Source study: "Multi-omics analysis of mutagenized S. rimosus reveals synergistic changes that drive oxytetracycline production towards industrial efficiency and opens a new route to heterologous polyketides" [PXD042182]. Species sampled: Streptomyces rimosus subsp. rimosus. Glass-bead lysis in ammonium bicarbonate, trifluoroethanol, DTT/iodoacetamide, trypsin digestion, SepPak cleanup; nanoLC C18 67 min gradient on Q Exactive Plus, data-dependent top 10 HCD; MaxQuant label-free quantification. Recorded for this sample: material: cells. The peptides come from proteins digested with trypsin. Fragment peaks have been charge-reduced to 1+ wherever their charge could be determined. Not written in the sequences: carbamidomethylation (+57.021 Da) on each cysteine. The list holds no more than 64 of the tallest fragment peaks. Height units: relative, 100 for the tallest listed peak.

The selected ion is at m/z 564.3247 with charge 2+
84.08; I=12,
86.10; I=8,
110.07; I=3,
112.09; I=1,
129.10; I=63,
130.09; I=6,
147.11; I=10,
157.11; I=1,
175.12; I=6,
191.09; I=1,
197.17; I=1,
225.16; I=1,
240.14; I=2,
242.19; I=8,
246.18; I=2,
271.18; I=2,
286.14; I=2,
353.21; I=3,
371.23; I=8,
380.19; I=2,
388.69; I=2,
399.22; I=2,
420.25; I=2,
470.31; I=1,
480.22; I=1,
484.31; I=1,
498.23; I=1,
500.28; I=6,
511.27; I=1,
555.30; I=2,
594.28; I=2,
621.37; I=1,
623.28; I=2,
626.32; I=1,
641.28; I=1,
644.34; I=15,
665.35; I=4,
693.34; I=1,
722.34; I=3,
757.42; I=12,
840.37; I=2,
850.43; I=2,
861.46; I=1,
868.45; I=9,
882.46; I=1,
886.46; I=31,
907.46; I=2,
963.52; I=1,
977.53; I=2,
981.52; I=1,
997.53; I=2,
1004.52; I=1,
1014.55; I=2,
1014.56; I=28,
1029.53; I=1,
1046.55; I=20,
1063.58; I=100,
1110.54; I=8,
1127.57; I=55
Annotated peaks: [(84.08, "Imm-K-NH3"), (86.10, "Imm-L/I"), (110.07, "Imm-H"), (129.10, "y1-H2O"), (130.09, "y1-NH3"), (147.11, "y1"), (225.16, "b2-NH3"), (242.19, "b2"), (246.18, "y2"), (353.21, "b3-H2O"), (371.23, "b3"), (420.25, "y4"), (484.31, "b4"), (621.37, "b5"), (626.32, "y6-H2O"), (644.34, "y6"), (757.42, "y7"), (868.45, "y8-H2O"), (886.46, "y8"), (997.53, "y9-NH3"), (1014.56, "y9")]
Likeliest peptide: LKEIHSSSVK
How sure: 0.99
Modified residues: none | Monoisotopic mass: 1126.6346 Da | Mass error: +0.2 ppm | Backbone bonds with an ion: 8 of 9 | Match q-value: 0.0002 | Source protein: Bacterial proteasome activator (SRIMR7_20035, A0ABY3Z2E5) | Species: Streptomyces rimosus | Residues whose order the peaks leave open: none